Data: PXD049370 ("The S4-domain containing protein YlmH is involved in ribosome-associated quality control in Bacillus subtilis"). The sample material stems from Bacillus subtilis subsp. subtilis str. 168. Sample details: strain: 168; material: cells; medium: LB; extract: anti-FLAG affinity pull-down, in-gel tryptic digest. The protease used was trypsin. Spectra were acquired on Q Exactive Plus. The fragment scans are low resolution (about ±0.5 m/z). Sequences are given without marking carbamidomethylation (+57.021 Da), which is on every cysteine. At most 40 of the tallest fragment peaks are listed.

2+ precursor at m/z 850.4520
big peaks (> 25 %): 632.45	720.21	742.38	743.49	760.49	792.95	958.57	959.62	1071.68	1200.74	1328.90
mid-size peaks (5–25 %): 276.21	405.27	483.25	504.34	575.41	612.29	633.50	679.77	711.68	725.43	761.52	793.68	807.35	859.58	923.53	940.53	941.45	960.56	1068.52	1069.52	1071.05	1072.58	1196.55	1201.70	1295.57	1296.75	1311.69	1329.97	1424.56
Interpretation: DKQQEIVVQGAVETR
Confidence: very strong, 99%
Close rivals: none
Modified residues: none; Molecular formula: C71H122N22O26; Monoisotopic mass: 1698.8901 Da; Explained intensity: 83%; Cleavages seen: 12 of 14; Protein: DNA-directed RNA polymerase subunit beta' (rpoC, P37871); Taxon: Bacillus subtilis; Precursor neutral mass: 1698.889 Da; Order not shown by the fragments: K2-Q3, T14-R15
Fragment matches: y9 at 958.57 | y7 at 760.49 | y6 at 632.45 | y10 at 1071.68 | y14++ at 792.95 | y9 M+1 at 959.62 | b6 at 742.38 | y11 at 1200.74 | y12 at 1328.90 | b8 at 940.53 | y7 M+1 at 761.52 | y10 M+1 at 1072.58 | b9 at 1068.52 | y12 M+1 at 1329.97 | b6-NH3 at 725.43 | y2 at 276.21 | b11 at 1196.55 | y11 M+1 at 1201.70 | y4 at 504.34 | y6 M+1 at 633.50 | y3 at 405.27 | b8 M+1 at 941.45 | b9 M+1 at 1069.52 | b5-NH3 at 612.29 | b8-NH3 at 923.53 | y5 at 575.41 | b4-NH3 at 483.25 | y12-NH3 at 1311.69 | y8 at 859.58